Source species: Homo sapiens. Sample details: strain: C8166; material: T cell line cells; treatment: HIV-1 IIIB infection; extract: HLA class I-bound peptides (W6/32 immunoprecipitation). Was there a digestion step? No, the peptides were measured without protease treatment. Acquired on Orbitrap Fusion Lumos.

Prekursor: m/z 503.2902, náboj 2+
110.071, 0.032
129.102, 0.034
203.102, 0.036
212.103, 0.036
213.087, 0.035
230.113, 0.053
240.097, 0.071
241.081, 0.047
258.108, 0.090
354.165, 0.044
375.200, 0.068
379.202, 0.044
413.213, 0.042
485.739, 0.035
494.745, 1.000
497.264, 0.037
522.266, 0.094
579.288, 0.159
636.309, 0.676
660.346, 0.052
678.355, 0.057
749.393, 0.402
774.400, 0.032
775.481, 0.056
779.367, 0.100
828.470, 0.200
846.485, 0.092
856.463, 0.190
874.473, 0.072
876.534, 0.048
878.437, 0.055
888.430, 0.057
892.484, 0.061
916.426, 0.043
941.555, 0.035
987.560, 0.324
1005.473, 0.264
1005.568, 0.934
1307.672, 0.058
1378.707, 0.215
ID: ETYRKPVL (90%)
Modifications: none; Molecular formula: C46H76N12O13; Theoretical neutral mass: 1004.5655 Da; Mass error: +0.4 ppm; Intensity explained: 27%; Cleavages seen: 4 of 7; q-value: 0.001; Protein: U7 snRNA-associated Sm-like protein LSm11 (LSM11, P83369); Residues: 203-210; Stretches of unproven order: Y3-K5, P6-V7
What each peak is: y6 (775.481); y7 (876.534); b5 (678.355); b7 (874.473); b2-H2O (213.087); b5-H2O (660.346); b6-H2O++ (379.202); b7-H2O (856.463); a2 (203.102); a7 (846.485); parent (1005.568)
Likely also present: QEIGGPRSY/2 at m/z 503.75, with b2 (258.108); y4 (522.266); y5 (579.288); y6 (636.309); y7 (749.393); y8 (878.437)